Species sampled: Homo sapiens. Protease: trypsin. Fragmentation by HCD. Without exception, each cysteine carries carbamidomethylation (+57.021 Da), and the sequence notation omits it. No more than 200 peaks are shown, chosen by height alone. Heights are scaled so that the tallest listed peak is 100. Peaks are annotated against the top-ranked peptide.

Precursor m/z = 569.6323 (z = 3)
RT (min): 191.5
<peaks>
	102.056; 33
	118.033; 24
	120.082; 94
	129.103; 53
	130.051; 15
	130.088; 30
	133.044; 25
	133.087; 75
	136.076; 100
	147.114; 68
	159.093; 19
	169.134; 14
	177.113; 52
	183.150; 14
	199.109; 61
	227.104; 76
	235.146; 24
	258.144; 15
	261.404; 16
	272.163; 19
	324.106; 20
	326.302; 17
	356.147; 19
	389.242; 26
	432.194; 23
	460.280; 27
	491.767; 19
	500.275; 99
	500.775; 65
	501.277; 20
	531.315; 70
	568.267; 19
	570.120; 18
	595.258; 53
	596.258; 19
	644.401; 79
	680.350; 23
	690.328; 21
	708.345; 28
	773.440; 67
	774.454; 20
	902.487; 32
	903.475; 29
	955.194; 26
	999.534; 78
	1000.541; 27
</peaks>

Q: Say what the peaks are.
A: 136.076 Y immonium, 500.275 y9^2+, 644.401 y6, 999.534 y9, 227.104 internal-PE, 531.315 y5, 147.114 y1, 773.440 y7, 500.775 y9^2+ M+1, 199.109 internal-PE-CO, 129.103 y1-H2O, 595.258 b5, 102.056 E immonium, 902.487 y8, 130.088 y1-NH3, 708.345 b6, 460.280 y4, 1000.541 y9 M+1, 389.242 y3, 133.044 C(cam) immonium, 680.350 a6, 432.194 b4, 690.328 b6-H2O, 324.106 internal-CY, 501.277 y9^2+ M+2, 356.147 internal-PEE, 596.258 b5 M+1, 272.163 b3, 491.767 y9-NH3^2+

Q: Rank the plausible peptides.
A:
#1 TGLCYLPEELAALQ(+0.98)K (confidence 0.99)